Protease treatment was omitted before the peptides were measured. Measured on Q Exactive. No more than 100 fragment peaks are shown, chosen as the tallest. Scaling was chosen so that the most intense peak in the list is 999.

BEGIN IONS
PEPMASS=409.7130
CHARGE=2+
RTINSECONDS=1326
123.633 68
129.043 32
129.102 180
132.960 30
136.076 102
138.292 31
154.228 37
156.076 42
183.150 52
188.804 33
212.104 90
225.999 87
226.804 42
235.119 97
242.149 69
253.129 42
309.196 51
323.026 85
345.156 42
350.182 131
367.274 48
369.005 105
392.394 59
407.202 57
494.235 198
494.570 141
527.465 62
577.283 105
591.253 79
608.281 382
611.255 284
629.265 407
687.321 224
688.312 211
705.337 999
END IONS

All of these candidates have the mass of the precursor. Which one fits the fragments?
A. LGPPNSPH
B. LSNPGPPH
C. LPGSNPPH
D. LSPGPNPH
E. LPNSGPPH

LPNSGPPH, labeled E.

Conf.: 99%
Explained peaks: y1 at 156.076, a2 at 183.150, int PN at 212.104, y2-H2O at 235.119, y2 at 253.129, y3 at 350.182, y4 at 407.202, y5 at 494.235, y6-NH3 at 591.253, y6 at 608.281, y7-H2O at 687.321, y7-NH3 at 688.312, y7 at 705.337